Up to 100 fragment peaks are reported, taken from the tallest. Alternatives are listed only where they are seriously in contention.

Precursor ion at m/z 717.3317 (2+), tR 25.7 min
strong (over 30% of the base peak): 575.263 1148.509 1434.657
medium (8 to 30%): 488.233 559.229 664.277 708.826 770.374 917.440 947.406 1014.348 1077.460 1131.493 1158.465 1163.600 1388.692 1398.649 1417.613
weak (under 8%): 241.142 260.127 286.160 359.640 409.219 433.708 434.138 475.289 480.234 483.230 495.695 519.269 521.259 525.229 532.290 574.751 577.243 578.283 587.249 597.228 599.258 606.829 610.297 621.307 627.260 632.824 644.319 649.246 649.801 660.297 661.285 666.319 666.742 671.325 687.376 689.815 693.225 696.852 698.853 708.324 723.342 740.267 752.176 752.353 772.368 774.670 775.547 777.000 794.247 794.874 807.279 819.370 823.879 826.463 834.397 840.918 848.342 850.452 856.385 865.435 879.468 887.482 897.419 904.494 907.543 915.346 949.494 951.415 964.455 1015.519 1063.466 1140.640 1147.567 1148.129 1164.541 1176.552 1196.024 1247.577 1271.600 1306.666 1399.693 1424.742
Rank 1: WVAC(cam)FGPQPDEK
Confidence in the match: firm, 99%
Alternative assignments: none
Modifications: carbamidomethylation on C4; Chemical formula: C65H92N16O19S; Precursor mass error: +3.0 ppm; Backbone bonds with an ion: 6 of 11; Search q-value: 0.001
What each peak is:
* 286.160 = b2
* 488.233 = y4
* 574.751 = y10^2
* 599.258 = y5-NH3
* 708.324 = p-H2O^2
* 708.826 = p-NH3^2
* 752.353 = y7-H2O
* 770.374 = y7
* 917.440 = y8
* 1077.460 = y9
* 1131.493 = y10-NH3
* 1148.509 = y10
* 1247.577 = y11

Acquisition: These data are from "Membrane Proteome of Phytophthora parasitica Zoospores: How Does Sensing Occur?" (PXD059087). The sample material stems from Phytophthora nicotianae. Sample conditions: material: zoospore cell body membrane fraction; time: zoospore stage; medium: V8 liquid medium, then 2% water agar for 7 days, zoospores released in water; extract: membrane-enriched (Mem-PER), SDS-PAGE gel band in-gel tryptic digest. The proteins had been digested by trypsin. MS instrument: timsTOF Pro.